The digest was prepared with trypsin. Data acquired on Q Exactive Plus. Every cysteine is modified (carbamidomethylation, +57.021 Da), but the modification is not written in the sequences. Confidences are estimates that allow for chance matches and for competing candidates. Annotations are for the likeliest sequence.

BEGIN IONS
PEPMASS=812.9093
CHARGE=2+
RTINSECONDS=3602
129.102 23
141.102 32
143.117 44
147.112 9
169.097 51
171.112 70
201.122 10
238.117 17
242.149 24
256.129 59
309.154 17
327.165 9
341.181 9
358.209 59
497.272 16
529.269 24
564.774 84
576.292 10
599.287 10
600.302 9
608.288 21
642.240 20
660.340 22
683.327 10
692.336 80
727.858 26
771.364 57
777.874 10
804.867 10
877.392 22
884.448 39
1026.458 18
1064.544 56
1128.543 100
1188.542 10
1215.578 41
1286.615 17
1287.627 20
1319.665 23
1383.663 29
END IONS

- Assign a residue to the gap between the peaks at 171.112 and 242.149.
  For a gap of 71.037, the match is alanine (A), with residue mass 71.037.

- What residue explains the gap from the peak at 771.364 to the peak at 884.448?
  Taking the difference yields 113.084, in agreement with leucine or isoleucine (L/I), residue mass 113.084.

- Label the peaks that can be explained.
  147.11	y1 +K
358.21	y3 +PN
529.27	y5 +GN
600.30	y6 +A
771.36	y8 +GN
884.45	y9 +L
1128.54	y11 +PM(+15.99)
564.77	y11++
1215.58	y12 +S
608.29	y12++
1286.62	y13 +A
1383.66	y14 +P
692.34	y14++
727.86	y15++ +A
171.11	b2 +GI
242.15	b3 +A
497.27	b6 +PAS
129.10	y1-H2O
341.18	y3-NH3
1064.54	y11-CH4SO
576.29	y12-CH4SO++
599.29	y12-H2O++
1319.67	y14-CH4SO
660.34	y14-CH4SO++
683.33	y14-H2O++
143.12	a2
141.10	internal AP-CO
169.10	internal AP
238.12	internal PAS-H2O
256.13	internal PAS
327.17	internal APAS
1287.63	y13 isotope

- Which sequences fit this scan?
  {"GIAPASPM(+15.99)LGNAGNPNK": "99%"}

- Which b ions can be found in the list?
  b2, b3 and b6.

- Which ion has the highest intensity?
  The signal at m/z 1128.543 is annotated y11: the last 11 residues (PMLGNAGNPNK), charge 1+.

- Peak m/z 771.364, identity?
  m/z 771.364 corresponds to y8, i.e. the last 8 residues (GNAGNPNK), charge 1+.